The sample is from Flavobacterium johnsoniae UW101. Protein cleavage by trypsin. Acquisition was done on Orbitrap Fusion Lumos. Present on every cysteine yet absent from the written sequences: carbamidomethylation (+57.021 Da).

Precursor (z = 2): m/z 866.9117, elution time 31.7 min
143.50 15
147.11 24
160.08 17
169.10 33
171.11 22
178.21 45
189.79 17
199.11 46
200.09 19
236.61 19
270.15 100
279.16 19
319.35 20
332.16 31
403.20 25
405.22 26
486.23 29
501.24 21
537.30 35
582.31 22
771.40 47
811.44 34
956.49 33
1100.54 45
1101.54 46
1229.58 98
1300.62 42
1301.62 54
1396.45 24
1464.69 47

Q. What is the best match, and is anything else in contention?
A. TPAYAEGSGQYANYLK [99%]

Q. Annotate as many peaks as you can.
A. 147.11 y1, 169.10 int(PA), 171.11 a2, 199.11 b2, 270.15 b3, 332.16 int(PAY), 403.20 int(PAYA), 486.23 b5-H2O, 537.30 y4, 771.40 y6, 956.49 y8, 1100.54 y10, 1101.54 y10+i, 1229.58 y11, 1300.62 y12, 1301.62 y12+i

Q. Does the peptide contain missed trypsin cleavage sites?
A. Zero.

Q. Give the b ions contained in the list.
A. b2 and b3.